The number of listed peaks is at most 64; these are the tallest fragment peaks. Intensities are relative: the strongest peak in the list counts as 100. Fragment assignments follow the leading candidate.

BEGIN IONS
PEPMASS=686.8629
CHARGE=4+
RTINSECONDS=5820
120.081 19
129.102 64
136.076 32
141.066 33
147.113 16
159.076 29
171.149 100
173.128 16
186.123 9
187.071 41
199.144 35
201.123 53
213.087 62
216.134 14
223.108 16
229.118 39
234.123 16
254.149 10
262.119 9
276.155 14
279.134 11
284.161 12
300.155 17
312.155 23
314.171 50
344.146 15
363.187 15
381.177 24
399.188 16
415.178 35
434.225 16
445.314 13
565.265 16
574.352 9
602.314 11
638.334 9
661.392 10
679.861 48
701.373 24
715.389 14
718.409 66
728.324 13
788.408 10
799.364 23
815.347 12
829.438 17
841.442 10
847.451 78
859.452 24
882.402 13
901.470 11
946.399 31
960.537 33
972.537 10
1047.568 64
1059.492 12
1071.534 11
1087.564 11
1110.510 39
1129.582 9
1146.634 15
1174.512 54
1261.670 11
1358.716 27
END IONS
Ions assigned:
mz,ion
129.102,y1-18
147.113,y1
159.076,a2
187.071,b2
300.155,b3
312.155,internal PDV
344.146,internal DLD
399.188,internal PDVS
415.178,b4
445.314,y4
574.352,y5
661.392,y6
679.861,y13^2
718.409,y7
829.438,y8-18
847.451,y8
901.470,b9
960.537,y9
1047.568,y10
1129.582,b11
1146.634,y11
1261.670,y12
1358.716,y13
Proposed peptides:
* ADLDISGTKVEVSAPDVSIEGSEGKLK (prob. 99%)
PTMs: none | Chemical formula: C117H198N30O45 | Calculated mass: 2743.4127 Da | Share of listed intensity explained: 41% | Protein: AHNAK nucleoprotein (Ahnak, E9Q616) | Order taken from the database: A1-D2, I5-K9, V10-E11, V12-A14, G24-L26
Probable second peptide in the scan: VVDLM(+15.99)AYMASKE, 2+, precursor 686.83. Ions: b2 199.144, y2 276.155, b3 314.171, y3 363.187, y4 434.225, y5 565.265, y6 728.324, y7 799.364, y8 946.399, y9 1059.492, y10 1174.512

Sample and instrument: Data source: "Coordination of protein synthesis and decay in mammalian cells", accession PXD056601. Taxonomy: Mus musculus. Proteolysis: trypsin. Fragmentation: HCD; instrument: Orbitrap Exploris 480.